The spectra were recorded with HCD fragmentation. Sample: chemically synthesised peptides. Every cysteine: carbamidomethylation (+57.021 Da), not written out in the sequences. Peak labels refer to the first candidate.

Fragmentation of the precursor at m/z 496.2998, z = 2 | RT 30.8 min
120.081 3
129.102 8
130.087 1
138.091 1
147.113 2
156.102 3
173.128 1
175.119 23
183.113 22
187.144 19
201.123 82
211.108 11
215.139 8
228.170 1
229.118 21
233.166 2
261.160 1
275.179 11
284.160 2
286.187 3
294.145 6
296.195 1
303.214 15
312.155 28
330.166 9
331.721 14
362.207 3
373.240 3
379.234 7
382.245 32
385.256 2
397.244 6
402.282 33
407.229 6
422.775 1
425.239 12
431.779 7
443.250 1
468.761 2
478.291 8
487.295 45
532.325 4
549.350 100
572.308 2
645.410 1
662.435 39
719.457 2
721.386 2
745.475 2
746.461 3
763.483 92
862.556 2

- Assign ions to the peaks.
  175.119: y1 +R, 303.214: y2 +K, 402.282: y3 +V, 549.350: y4 +F, 275.179: y4++, 662.435: y5 +L, 331.721: y5++, 763.483: y6 +T, 382.245: y6++, 862.556: y7 +V, 431.779: y7++, 229.118: b2 +EV, 330.166: b3 +T, 443.250: b4 +L, 286.187: y2-NH3, 385.256: y3-NH3, 532.325: y4-NH3, 645.410: y5-NH3, 745.475: y6-H2O, 746.461: y6-NH3, 373.240: y6-H2O++, 422.775: y7-H2O++, 211.108: b2-H2O, 312.155: b3-H2O, 425.239: b4-H2O, 572.308: b5-H2O, 201.123: a2, 487.295: parent-H2O++, 187.144: TL-CO internal, 215.139: TL internal, 228.170: VK internal, 233.166: LF-CO internal, 261.160: LF internal, 362.207: TLF internal, 120.081: immonium F

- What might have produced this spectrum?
  #1 EVTLFVKR [firm]